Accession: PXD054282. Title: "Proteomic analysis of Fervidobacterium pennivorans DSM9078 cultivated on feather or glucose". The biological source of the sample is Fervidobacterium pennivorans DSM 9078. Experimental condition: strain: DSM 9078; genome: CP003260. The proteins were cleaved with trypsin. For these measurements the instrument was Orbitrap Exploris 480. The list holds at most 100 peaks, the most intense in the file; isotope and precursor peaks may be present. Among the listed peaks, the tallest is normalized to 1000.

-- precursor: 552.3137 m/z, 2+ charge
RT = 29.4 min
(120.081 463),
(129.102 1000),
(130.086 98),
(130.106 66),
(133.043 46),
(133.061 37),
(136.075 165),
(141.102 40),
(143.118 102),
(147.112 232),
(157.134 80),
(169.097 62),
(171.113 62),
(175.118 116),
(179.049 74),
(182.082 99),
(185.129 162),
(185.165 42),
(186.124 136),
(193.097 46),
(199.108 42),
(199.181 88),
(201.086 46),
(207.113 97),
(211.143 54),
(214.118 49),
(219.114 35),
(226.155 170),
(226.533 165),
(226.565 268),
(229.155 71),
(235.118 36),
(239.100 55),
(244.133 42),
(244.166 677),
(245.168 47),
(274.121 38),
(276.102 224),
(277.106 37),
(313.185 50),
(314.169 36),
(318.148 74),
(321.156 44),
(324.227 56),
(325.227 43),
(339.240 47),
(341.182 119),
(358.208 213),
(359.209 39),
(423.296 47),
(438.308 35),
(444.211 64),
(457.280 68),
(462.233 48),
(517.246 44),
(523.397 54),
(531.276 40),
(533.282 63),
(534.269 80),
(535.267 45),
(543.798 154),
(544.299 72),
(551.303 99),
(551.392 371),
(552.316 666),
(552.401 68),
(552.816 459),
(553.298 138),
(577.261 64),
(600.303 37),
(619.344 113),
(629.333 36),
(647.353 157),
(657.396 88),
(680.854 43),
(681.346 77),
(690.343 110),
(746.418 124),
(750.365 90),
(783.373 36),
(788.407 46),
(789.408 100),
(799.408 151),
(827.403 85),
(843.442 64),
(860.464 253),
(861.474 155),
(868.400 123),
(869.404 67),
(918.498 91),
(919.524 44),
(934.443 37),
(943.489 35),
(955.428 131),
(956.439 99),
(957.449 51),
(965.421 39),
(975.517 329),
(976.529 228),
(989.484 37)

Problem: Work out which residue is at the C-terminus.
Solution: K, lysine.

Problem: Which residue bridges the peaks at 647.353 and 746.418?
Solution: The spacing comes out at 99.065. That corresponds to valine (V), residue mass 99.068.

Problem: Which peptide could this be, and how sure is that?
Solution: KGGGFSIVNPK
Match probability: 99%
Also possible: none found

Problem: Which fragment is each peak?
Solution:
147.112  y1
244.166  y2
358.208  y3
457.280  y4
657.396  y6
918.498  y9
975.517  y10
186.124  b2
534.269  b6
647.353  b7
746.418  b8
860.464  b9
129.102  y1-H2O
130.086  y1-NH3
226.155  y2-H2O
341.182  y3-NH3
169.097  b2-NH3
517.246  b6-NH3
629.333  b7-H2O
843.442  b9-NH3
543.798  prec-NH3^2
552.316  prec^2
120.081  F immonium
130.106  y1-H2O 13C
245.168  y2 13C
359.209  y3 13C
544.299  prec-NH3^2 13C
552.816  prec^2 13C
861.474  b9 13C
976.529  y10 13C

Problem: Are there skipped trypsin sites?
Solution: 1, namely after K1.

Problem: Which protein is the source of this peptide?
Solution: ABC-type dipeptide transport system, periplasmic component (Ferpe_1462, H9UDD8), residues 231 to 241.

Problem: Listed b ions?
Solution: b2, b6, b7, b8 and b9.